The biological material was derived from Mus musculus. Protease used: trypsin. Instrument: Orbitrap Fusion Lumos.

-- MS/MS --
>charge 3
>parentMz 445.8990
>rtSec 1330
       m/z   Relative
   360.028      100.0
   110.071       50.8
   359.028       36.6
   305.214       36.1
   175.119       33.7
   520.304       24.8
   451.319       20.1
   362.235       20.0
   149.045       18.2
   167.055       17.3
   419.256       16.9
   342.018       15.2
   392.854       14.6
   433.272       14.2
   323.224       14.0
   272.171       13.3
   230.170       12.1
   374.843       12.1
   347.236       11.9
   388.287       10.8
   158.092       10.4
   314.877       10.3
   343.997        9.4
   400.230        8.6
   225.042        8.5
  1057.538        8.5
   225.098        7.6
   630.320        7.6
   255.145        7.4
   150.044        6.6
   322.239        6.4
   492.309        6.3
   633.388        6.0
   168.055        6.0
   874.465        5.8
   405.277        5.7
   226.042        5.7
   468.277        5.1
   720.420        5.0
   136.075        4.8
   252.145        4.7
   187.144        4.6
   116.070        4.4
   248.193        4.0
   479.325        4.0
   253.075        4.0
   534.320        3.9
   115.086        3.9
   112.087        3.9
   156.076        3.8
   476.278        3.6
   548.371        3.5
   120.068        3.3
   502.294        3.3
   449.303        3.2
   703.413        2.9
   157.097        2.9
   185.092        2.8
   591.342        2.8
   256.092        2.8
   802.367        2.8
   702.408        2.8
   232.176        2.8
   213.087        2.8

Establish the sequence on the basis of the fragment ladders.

From precursor m/z 445.8990 and charge 3+, the neutral mass comes to 1334.675 Da.

Reading from the C-terminal end, the y series starts at water plus a proton (19.018):
y1 175.119: +156.101 = R
y2 272.171: +97.052 = P
y3 400.230: +128.059 = Q
y5 630.320: +230.090 = a gap (could be E + T, or M + V, in either order)
y7 802.367: +172.047 = a gap (could be D + G, in either order)
Beyond the last y ion, up to the whole peptide (MH+): 533.32 = a gap (could be Q + T, after taking off the terminal +304.21, in either order)

Reading the b ions from the N-terminus, with a proton (1.007) as the start:
b1 362.235: +361.228 = G with the terminal +304.21
b2 433.272: +71.037 = A
b3 534.320: +101.048 = T
b4 591.342: +57.022 = G

The complement of y 630.320 lies 115.03 from b 591.342: D

The steps fix [TMTpro]-GATGD[230.090 Da]QPR, where a mass stands for residues that they leave open.

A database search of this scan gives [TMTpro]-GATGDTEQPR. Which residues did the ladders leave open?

230.090 Da is TE, whose residues add up to 230.090.
Its calculated mass is 1334.675 Da, and the precursor gives 1334.675.

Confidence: 99%
Peak assignments: 175.119 (y1), 272.171 (y2), 400.230 (y3), 630.320 (y5), 802.367 (y7), 362.235 (b1), 433.272 (b2), 534.320 (b3), 591.342 (b4), 158.092 (y1-17), 255.145 (y2-17), 405.277 (a2), 112.087 (immonium R-17), 305.214 (cleaved tag)